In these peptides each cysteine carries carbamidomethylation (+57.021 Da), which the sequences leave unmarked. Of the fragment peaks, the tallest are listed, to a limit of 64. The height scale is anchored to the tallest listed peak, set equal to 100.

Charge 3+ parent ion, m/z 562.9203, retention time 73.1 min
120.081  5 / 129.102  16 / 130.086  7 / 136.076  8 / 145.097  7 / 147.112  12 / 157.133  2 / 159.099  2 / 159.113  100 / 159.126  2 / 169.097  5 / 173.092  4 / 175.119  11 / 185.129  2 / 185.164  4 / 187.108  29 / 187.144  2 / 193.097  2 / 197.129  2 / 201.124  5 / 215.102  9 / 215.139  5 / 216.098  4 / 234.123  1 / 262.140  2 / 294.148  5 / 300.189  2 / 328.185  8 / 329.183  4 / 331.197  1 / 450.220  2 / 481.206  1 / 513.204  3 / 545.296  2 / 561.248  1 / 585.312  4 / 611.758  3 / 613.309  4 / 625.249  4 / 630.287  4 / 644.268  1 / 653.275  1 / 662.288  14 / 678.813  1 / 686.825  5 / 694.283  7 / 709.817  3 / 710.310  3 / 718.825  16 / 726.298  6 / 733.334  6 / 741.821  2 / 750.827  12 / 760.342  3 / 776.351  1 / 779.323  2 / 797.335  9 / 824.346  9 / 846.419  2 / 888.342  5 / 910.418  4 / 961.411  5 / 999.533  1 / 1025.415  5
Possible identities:
1. SVLTNFHGM(ox)SM(ox)TSDK (confidence 0.99)
Modifications: oxidation on M9 and oxidation on M11 | Elemental formula: C69H111N19O26S2 | Explained intensity: 64% | Protein: Small ribosomal subunit protein eS1 (TRIADDRAFT_36460, B3S6Y0) | Location: 94-108 | Stretches of unproven order: S1-V2, T4-F6, G8-M11, T12-S13
Annotated peaks: imm(F) (120.081); y1-H2O (129.102); y1-NH3 (130.086); y1 (147.112); a2 (159.113); b2-H2O (169.097); b2 (187.108); int. LT-CO (187.144); int. LT-H2O (197.129); int. LT (215.139); int. TN (216.098); y2 (262.140); b3 (300.189); int. LTN (329.183); y4 (450.220); y9-CH4SO(2+) (481.206); y9(2+) (513.204); y12-CH4SO(2+) (662.288); y12(2+) (694.283); y13-CH4SO(2+) (718.825); y13-H2O(2+) (741.821); y13(2+) (750.827); y8-CH4SO (824.346); y8 (888.342); y9 (1025.415)

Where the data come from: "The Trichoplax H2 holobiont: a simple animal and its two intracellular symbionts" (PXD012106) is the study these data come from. Origin (species): Trichoplax sp. H2. Experimental condition: material: whole animals. The peptides result from digestion with trypsin. The instrument was Q Exactive, and the fragmentation method was HCD.